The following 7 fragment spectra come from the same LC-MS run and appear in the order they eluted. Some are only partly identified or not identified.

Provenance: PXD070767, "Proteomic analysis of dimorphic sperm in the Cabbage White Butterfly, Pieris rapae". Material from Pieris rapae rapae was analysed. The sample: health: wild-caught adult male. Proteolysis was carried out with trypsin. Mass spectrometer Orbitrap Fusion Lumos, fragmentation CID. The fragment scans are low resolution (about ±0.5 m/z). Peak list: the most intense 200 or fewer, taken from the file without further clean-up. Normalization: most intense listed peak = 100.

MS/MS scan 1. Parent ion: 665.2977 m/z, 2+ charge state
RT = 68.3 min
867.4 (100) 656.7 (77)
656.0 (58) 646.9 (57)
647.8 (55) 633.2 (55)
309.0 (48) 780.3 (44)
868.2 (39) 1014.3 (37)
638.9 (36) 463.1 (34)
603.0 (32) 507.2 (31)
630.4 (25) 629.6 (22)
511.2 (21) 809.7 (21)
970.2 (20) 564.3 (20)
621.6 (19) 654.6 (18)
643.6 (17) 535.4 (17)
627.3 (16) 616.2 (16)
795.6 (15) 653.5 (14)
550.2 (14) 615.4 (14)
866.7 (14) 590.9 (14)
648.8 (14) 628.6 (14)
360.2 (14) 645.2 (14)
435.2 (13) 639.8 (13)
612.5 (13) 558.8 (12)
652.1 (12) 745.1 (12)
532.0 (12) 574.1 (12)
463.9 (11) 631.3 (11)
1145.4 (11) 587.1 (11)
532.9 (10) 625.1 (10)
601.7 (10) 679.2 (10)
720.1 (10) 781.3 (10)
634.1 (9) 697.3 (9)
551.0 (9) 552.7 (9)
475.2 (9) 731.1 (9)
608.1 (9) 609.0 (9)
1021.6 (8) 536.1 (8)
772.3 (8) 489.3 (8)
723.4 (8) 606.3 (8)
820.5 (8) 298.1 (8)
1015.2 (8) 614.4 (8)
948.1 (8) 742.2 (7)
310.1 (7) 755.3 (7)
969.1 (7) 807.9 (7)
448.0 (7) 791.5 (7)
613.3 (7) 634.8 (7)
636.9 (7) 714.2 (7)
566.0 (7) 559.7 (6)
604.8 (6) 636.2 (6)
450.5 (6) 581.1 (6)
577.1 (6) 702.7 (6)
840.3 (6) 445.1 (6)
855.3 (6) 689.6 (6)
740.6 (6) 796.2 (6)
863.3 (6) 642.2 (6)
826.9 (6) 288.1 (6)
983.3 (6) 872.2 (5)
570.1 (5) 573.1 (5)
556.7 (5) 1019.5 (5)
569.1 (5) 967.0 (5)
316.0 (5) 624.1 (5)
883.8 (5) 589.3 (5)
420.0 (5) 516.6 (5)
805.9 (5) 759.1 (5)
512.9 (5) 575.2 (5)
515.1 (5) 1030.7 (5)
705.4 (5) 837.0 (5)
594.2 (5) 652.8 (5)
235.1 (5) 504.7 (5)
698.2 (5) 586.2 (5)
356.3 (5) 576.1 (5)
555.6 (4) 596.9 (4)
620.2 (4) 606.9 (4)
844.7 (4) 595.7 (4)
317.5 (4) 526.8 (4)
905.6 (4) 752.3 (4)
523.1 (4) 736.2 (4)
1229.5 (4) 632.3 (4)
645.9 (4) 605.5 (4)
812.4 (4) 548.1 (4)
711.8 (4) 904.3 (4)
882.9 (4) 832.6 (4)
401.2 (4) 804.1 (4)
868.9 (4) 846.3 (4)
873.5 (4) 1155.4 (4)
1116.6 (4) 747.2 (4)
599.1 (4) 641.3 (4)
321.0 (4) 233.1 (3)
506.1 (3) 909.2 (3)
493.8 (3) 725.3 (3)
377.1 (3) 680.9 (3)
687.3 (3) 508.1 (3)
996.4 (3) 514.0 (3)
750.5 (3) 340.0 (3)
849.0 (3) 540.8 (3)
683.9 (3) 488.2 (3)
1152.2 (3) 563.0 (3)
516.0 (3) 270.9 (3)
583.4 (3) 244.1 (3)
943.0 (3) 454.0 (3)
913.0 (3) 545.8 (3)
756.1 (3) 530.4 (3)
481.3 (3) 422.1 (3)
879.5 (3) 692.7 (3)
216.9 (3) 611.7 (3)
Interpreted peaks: 360.2 y4, 475.2 y5, 633.2 y7, 780.3 y8, 867.4 y9, 1014.3 y10, 1145.4 y11, 316.0 b3, 463.1 b4, 550.2 b5, 697.3 b6, 855.3 b8, 970.2 b9, 1155.4 b12, 996.4 y10-H2O, 298.1 b3-H2O, 445.1 b4-H2O, 679.2 b6-H2O, 736.2 b7-H2O, 435.2 a4, 656.7 prec-H2O^2, 463.9 b4 isotope, 634.1 y7 isotope, 698.2 b6 isotope, 781.3 y8 isotope, 868.2 y9 isotope, 1015.2 y10 isotope
Likeliest peptide: SPMFSFGTN[+0.9840]GGAR
Probability: 0.99

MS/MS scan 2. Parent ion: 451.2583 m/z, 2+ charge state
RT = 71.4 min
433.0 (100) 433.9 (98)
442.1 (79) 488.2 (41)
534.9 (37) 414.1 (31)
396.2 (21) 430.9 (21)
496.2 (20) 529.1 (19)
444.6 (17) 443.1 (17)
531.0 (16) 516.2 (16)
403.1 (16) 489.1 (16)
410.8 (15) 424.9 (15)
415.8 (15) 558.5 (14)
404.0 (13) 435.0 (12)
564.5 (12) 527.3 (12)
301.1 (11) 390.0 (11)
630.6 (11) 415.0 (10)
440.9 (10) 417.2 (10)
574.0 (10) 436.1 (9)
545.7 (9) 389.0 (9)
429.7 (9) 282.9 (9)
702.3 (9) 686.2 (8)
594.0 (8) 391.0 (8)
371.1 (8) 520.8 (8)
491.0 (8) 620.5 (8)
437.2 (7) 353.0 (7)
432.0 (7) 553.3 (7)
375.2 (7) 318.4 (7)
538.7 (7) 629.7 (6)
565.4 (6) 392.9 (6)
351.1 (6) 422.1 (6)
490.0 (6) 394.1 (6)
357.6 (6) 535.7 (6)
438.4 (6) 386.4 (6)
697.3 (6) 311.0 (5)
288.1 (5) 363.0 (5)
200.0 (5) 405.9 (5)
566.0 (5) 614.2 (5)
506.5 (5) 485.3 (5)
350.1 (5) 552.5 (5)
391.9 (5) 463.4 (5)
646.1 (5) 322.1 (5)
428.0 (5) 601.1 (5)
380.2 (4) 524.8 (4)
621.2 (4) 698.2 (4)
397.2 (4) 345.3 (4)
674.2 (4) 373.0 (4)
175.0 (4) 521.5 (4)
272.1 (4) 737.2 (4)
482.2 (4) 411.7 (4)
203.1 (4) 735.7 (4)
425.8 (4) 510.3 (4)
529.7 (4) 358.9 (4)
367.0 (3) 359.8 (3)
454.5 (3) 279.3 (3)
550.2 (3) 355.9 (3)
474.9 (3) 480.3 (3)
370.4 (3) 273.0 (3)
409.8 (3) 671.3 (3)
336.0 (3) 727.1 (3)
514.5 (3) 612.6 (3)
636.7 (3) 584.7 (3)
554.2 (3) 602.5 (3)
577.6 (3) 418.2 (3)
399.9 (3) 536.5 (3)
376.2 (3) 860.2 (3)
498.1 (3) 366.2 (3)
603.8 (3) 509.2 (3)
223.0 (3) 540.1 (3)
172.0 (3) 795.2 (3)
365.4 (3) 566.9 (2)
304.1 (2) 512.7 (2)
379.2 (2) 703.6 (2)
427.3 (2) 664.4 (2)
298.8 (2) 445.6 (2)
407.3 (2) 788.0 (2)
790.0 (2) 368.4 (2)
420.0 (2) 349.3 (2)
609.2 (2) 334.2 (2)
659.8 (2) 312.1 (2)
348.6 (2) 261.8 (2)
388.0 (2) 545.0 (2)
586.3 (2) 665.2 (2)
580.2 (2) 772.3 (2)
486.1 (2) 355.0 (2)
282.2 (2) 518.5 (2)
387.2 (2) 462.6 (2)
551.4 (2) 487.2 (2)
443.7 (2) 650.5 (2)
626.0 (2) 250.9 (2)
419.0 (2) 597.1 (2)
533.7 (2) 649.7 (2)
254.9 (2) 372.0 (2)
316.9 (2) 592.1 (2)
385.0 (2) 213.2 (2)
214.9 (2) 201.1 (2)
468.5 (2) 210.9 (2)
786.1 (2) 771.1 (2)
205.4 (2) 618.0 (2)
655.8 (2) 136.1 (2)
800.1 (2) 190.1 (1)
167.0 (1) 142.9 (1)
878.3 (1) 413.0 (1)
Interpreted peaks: 175.0 y1, 288.1 y2, 375.2 y3, 488.2 y4, 172.0 b1, 301.1 b2, 414.1 b3, 527.3 b4, 282.9 b2-H2O, 396.2 b3-H2O, 442.1 prec-H2O^2, 415.0 b3 isotope, 489.1 y4 isotope
Likeliest peptide: [+57.0215]-NEILSLR
Probability: 0.40

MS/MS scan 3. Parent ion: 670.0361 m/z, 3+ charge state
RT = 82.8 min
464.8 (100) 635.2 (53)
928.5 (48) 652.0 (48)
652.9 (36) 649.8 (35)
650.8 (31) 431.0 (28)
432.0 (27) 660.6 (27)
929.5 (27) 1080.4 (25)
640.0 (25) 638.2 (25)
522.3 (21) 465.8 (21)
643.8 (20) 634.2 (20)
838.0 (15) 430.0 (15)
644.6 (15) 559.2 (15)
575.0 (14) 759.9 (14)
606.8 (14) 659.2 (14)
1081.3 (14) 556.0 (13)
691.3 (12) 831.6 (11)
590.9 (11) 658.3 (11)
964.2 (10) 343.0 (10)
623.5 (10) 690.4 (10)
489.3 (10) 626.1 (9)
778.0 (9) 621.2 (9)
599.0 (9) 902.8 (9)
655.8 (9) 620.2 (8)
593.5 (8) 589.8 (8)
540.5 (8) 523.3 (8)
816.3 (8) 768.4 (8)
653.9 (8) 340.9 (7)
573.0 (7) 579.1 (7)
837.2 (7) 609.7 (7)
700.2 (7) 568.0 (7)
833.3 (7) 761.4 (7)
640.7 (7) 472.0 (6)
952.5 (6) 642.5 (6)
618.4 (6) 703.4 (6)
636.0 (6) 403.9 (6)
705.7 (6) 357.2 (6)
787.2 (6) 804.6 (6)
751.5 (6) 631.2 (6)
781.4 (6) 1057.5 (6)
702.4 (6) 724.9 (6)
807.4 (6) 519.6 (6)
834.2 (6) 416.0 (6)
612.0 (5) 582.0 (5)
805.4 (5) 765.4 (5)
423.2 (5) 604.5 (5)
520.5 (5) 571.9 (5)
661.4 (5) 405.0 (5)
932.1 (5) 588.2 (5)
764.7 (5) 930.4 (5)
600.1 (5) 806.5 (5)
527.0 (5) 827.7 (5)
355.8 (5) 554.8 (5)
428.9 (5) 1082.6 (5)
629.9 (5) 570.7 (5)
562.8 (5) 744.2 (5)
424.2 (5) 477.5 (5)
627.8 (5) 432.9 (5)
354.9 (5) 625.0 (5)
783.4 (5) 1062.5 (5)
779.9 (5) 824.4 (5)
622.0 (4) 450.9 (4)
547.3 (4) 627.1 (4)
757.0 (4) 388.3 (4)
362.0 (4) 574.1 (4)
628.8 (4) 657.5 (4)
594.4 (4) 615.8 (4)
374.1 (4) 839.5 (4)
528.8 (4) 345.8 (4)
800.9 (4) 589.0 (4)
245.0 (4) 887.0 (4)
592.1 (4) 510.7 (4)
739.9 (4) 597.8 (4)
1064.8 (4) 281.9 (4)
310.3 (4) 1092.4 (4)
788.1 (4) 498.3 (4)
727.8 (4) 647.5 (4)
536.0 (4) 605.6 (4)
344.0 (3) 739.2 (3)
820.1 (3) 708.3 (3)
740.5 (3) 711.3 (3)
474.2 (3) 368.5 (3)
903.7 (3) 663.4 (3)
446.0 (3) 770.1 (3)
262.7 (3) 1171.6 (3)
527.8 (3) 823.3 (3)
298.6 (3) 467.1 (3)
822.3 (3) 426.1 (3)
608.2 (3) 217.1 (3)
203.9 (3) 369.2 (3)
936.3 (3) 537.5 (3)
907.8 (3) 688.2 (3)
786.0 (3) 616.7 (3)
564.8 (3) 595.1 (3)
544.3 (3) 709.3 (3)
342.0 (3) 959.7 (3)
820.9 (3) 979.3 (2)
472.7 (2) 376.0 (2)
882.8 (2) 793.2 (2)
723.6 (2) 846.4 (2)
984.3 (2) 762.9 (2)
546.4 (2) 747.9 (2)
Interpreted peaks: 388.3 y4, 489.3 y5, 703.4 y7, 831.6 y8, 928.5 y9, 464.8 y9^2, 593.5 y11^2, 423.2 b4, 522.3 b5, 952.5 b9, 1080.4 b10, 902.8 b17^2, 690.4 b7-H2O, 523.3 b5 isotope, 929.5 y9 isotope, 1081.3 b10 isotope
Likeliest peptide: PLVIVSVDEQPQDVTALGK
Probability: 0.99

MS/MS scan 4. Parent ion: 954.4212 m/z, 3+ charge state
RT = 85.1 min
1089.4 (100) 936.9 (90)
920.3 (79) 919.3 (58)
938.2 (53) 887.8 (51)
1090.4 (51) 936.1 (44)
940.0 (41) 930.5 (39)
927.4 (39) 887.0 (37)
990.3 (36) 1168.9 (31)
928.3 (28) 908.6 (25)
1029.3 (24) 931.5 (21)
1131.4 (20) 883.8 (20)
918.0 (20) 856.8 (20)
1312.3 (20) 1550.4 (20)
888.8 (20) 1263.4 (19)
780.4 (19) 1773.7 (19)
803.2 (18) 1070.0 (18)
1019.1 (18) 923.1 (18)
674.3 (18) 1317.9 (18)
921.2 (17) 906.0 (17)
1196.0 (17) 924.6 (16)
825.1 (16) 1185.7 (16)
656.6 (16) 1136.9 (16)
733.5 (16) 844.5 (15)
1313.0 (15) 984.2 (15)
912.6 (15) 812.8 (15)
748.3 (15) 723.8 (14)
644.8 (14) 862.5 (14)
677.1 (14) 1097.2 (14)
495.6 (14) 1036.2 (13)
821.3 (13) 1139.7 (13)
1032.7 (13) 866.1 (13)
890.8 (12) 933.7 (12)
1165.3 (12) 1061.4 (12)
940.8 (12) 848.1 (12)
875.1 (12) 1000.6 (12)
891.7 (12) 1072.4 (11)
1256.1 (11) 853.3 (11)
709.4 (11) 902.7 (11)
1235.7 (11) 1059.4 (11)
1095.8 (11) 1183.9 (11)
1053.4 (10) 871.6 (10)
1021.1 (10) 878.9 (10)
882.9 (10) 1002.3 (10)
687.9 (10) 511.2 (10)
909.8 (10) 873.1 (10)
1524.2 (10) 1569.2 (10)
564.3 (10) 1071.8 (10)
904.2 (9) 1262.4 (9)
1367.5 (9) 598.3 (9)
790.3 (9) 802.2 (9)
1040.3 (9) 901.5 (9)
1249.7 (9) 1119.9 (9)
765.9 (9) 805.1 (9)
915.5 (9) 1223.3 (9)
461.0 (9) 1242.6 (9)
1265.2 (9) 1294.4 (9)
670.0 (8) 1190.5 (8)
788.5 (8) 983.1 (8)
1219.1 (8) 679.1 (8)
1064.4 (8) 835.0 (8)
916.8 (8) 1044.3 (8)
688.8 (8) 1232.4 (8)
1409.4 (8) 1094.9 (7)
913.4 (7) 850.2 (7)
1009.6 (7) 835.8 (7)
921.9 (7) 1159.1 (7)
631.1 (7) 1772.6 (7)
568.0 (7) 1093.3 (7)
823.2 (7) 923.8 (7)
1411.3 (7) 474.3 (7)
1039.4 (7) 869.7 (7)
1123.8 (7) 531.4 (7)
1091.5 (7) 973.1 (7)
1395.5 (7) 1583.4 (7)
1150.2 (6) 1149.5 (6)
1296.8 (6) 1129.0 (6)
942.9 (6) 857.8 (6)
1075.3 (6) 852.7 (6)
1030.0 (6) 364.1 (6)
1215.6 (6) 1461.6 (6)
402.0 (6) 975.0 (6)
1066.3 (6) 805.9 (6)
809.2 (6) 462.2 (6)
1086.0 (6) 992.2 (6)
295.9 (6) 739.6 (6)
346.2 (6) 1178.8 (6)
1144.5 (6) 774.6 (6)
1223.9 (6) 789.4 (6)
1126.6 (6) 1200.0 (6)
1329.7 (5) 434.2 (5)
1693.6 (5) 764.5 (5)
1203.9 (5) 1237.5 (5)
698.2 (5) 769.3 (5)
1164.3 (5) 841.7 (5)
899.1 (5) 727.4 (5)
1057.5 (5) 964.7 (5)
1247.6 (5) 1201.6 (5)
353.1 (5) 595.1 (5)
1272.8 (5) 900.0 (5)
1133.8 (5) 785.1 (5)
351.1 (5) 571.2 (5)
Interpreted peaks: 364.1 y3, 511.2 y4, 674.3 y5, 803.2 y6, 1149.5 y9, 1312.3 y10, 1772.6 y14, 887.0 y14^2, 936.1 y15^2, 1000.6 y17^2, 1064.4 y19^2, 1185.7 y22^2, 677.1 b6, 919.3 b10, 990.3 b11, 1089.4 b12, 856.8 b17^2, 1249.7 b23^2, 1294.4 y10-H2O, 927.4 y15-H2O^2, 1090.4 b12 isotope
Likeliest peptide: [+57.0215]-VATYNAGAGGAVPSEFYMSQEYFC[+57.0215]GK
Probability: 0.70

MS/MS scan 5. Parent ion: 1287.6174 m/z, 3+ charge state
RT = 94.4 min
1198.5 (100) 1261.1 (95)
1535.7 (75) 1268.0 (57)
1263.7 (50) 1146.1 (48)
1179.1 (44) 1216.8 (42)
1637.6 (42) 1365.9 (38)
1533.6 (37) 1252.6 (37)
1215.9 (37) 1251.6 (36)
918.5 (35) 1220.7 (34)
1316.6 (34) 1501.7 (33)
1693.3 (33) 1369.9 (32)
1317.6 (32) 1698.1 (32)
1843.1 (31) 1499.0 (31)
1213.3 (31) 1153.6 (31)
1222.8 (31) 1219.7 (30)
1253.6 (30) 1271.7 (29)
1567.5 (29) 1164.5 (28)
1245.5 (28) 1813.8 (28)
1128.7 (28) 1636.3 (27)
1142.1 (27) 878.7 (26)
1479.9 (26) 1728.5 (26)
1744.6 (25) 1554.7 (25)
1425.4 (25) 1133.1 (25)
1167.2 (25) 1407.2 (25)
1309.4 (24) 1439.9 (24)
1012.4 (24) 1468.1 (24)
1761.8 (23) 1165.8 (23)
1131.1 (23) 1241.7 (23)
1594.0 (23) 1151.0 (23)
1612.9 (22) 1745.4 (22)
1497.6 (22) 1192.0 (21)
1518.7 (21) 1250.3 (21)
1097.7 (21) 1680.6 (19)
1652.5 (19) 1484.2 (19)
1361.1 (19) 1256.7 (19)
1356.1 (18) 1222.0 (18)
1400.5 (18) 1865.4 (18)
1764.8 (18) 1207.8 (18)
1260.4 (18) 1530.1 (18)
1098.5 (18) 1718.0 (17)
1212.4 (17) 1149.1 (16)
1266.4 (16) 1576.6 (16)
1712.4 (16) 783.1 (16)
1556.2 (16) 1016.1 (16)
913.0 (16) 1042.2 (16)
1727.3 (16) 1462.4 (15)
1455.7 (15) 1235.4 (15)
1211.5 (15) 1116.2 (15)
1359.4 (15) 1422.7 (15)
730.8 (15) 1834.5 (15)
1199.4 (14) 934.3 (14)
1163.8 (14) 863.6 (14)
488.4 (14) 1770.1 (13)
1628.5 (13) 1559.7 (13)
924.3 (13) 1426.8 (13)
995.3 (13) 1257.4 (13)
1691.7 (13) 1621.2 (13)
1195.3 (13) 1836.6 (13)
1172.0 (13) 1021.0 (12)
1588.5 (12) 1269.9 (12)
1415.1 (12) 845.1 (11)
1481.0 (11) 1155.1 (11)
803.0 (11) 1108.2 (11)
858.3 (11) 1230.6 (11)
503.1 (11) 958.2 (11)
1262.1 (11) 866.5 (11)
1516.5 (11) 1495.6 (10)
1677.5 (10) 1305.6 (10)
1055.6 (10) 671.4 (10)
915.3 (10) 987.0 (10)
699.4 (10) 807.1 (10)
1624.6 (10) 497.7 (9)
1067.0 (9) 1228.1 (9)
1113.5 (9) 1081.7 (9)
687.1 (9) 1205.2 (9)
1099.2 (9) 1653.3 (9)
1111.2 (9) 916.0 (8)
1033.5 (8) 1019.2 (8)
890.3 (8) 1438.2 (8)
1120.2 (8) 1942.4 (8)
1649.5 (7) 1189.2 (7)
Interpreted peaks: 863.6 y7, 1033.5 y9, 1533.6 y14, 1316.6 y25^2, 1365.9 y26^2, 1422.7 y27^2, 1479.9 y28^2, 1744.6 y33^2, 1836.6 y35^2, 1042.2 b21^2, 1499.0 b30^2, 1621.2 b32^2, 1770.1 b35^2, 1843.1 b36^2, 1164.5 y10 or b23^2
Likeliest peptide: MGAISQSNINLVGSHC[+57.0215]GVSIGEDGPSQMGLEDIALFR via the M+1 peak
Probability: 0.60

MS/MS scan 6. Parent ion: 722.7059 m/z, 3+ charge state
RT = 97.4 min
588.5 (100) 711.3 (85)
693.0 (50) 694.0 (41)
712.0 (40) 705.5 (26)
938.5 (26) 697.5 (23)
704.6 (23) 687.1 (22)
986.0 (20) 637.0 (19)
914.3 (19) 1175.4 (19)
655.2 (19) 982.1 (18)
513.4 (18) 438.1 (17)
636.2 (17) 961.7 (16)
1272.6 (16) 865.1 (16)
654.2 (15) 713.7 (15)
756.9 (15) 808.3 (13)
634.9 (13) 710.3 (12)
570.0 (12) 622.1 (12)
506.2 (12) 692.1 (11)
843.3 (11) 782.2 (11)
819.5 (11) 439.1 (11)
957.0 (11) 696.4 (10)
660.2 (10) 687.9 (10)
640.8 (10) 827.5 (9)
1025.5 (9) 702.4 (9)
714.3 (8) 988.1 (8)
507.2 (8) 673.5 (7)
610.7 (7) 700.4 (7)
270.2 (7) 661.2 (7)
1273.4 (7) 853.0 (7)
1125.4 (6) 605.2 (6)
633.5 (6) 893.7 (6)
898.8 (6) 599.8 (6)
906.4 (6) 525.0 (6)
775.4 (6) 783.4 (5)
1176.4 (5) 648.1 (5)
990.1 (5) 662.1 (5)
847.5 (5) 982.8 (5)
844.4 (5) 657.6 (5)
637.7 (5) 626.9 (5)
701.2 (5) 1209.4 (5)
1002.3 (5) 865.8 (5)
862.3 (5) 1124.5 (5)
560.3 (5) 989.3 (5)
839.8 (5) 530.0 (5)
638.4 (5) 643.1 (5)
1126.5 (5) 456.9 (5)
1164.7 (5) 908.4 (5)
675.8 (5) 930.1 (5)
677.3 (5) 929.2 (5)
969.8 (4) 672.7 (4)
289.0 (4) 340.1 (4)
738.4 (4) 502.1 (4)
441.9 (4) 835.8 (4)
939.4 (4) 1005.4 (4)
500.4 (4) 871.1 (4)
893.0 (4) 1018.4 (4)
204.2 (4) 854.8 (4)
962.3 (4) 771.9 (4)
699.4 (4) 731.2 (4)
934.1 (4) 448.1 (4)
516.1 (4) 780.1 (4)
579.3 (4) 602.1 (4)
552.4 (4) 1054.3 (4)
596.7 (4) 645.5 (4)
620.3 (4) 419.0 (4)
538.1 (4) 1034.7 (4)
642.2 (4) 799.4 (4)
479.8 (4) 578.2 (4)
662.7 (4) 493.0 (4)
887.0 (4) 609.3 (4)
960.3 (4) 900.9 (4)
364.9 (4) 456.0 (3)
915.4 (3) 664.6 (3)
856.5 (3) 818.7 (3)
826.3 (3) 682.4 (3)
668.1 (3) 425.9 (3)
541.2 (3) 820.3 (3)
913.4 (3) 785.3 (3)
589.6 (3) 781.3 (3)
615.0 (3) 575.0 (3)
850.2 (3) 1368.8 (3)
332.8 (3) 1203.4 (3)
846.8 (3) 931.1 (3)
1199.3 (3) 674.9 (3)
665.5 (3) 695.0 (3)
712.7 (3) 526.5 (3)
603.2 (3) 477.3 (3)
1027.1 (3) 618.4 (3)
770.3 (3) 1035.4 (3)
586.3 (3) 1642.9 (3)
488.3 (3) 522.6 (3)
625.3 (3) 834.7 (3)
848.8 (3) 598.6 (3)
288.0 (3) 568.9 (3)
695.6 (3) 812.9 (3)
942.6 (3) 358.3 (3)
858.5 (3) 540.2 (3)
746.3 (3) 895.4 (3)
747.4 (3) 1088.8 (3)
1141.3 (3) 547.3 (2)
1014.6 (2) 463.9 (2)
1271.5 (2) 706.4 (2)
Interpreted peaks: 204.2 y2, 438.1 y4, 654.2 y6, 711.3 y7, 782.2 y8, 895.4 y9, 586.3 b5, 714.3 b6, 843.3 b7, 914.3 b8, 506.2 b9^2, 1124.5 b10, 1271.5 b11, 693.0 b12^2, 756.9 b14^2, 865.1 b16^2, 982.1 b18^2, 696.4 b6-H2O, 636.2 b11^2 or y6-H2O, 783.4 y8 isotope, 844.4 b7 isotope, 915.4 b8 isotope
Likeliest peptide: VFPELQEAPLFIAGESYAGK
Probability: 0.95

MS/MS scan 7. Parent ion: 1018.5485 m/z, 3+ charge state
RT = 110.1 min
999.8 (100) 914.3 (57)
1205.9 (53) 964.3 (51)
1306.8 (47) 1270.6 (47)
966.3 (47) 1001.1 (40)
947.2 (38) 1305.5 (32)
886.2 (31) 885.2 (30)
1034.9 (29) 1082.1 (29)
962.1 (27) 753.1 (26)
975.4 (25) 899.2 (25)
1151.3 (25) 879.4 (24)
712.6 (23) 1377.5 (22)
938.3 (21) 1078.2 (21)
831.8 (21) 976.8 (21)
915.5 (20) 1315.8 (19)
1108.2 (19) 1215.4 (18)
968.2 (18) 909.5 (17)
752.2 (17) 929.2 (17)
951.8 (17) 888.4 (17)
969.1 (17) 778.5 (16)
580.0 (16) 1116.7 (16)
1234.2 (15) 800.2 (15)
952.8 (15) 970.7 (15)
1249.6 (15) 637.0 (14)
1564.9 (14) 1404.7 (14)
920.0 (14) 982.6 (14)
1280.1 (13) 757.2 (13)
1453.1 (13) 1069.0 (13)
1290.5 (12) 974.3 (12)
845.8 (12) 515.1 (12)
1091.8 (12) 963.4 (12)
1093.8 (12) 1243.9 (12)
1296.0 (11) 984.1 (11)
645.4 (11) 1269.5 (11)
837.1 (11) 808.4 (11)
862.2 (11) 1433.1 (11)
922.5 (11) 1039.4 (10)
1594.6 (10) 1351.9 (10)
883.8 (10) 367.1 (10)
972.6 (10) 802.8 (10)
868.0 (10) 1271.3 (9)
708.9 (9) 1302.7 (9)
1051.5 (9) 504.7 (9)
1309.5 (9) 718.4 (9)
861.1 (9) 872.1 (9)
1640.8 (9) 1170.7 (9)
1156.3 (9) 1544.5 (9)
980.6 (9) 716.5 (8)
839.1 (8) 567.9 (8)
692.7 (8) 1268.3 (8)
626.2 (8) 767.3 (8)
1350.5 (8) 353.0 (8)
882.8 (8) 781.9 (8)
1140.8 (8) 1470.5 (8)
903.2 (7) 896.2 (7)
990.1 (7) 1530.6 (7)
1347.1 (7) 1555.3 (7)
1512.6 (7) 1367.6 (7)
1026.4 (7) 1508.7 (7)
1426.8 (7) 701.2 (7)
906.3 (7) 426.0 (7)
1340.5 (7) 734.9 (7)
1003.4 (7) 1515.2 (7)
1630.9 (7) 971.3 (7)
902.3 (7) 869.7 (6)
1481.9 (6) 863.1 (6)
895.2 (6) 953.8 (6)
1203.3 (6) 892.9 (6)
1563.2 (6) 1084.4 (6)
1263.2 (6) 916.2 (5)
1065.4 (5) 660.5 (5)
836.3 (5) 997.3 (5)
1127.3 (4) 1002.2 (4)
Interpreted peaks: 914.3 y18^2, 964.3 y19^2, 999.8 y20^2, 1091.8 y22^2, 1205.9 y24^2, 1270.6 y25^2, 1305.5 y26^2, 886.2 b19^2, 1404.7 b29^2, 626.2 b7-H2O
Likeliest peptide: EATAAAEEVLAAVADSQ[+0.9840]AAAEVVKAEVLVVK
Probability: 0.70